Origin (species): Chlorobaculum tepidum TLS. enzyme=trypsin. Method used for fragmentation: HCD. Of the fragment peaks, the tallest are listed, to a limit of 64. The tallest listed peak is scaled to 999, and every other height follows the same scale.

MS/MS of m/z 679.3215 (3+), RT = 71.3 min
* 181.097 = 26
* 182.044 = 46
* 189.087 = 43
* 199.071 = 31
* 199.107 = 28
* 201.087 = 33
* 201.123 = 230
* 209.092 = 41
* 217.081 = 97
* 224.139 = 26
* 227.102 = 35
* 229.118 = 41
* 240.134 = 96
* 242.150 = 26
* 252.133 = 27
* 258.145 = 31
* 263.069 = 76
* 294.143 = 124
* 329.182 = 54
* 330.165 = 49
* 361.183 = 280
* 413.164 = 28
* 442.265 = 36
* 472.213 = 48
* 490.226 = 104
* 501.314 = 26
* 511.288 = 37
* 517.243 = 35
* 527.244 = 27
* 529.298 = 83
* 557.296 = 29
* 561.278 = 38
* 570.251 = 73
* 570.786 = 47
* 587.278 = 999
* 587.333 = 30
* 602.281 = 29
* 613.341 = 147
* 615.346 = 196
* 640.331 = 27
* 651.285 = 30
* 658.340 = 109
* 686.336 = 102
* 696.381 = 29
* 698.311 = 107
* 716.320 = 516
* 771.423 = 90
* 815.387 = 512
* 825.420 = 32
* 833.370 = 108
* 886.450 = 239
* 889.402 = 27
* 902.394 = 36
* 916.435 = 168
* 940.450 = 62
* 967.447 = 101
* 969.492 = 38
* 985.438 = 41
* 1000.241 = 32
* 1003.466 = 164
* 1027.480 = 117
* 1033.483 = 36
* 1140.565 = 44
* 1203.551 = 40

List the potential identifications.
SIEKAEIDM[Oxidation]STVEPEGER (secure)

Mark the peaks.
* 181.097 = y3^2
* 189.087 = int(ST)
* 199.107 = int(EP-CO)
* 201.087 = int(AE)
* 201.123 = b2
* 209.092 = int(EP-H2O)
* 227.102 = int(EP)
* 229.118 = int(ID)
* 240.134 = int(EK-H2O)
* 258.145 = int(EK)
* 263.069 = int(DM[Oxidation])
* 294.143 = y5^2
* 329.182 = int(EKA)
* 330.165 = b3
* 361.183 = y3
* 413.164 = int(EPEG)
* 442.265 = int(IEKA)
* 472.213 = y4-H2O
* 490.226 = y4
* 511.288 = b5-H2O
* 517.243 = b9^2
* 529.298 = b5
* 570.251 = y5-NH3
* 587.278 = y5
* 602.281 = b11-H2O^2
* 640.331 = b6-H2O
* 658.340 = b6
* 698.311 = y6-H2O
* 716.320 = y6
* 771.423 = b7
* 815.387 = y7
* 886.450 = b8
* 916.435 = y8
* 969.492 = b9-CH4SO
* 1003.466 = y9
* 1033.483 = b9
* 1203.551 = b11-H2O

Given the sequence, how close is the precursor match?
With a calculated m/z of 679.3211, the error comes to +0.5 ppm.